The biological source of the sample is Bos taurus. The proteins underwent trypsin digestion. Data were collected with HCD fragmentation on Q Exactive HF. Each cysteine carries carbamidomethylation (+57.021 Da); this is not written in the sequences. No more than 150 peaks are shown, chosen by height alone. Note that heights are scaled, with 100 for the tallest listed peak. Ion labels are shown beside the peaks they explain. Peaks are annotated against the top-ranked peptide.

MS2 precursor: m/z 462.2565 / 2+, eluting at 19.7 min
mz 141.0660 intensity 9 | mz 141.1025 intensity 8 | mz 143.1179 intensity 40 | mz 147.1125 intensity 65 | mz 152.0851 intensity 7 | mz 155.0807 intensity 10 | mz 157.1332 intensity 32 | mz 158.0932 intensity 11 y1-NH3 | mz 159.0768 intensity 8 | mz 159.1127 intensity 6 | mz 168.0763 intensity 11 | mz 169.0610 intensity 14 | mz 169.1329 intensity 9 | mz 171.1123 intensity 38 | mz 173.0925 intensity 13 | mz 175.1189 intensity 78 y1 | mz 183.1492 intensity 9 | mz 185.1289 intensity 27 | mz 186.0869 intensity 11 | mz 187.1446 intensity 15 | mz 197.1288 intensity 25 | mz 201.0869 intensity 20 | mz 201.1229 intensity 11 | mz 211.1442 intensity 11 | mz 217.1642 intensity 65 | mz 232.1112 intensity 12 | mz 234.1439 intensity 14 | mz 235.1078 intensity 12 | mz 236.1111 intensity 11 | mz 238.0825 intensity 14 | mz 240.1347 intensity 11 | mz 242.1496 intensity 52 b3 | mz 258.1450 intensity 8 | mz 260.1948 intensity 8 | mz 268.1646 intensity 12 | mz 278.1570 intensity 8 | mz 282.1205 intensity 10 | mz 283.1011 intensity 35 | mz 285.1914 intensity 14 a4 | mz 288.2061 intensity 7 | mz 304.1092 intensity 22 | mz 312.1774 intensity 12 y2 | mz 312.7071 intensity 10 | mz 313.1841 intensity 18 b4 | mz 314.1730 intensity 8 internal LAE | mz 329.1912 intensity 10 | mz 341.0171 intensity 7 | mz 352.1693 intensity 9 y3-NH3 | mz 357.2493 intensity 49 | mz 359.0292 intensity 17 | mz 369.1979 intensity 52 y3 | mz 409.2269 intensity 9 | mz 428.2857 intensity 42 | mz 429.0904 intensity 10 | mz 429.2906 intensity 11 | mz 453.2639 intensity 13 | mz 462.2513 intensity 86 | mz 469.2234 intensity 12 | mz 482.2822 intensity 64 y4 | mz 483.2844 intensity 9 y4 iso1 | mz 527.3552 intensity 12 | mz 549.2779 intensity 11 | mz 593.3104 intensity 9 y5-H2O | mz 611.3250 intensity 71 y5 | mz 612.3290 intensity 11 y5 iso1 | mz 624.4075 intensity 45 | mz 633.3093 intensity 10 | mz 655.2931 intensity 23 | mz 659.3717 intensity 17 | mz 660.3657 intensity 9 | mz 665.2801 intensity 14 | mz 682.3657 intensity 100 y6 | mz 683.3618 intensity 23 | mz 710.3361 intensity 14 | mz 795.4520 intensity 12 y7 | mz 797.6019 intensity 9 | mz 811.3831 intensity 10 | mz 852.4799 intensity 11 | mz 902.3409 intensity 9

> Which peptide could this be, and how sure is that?
AGLAELGHR
Confidence: secure, 99%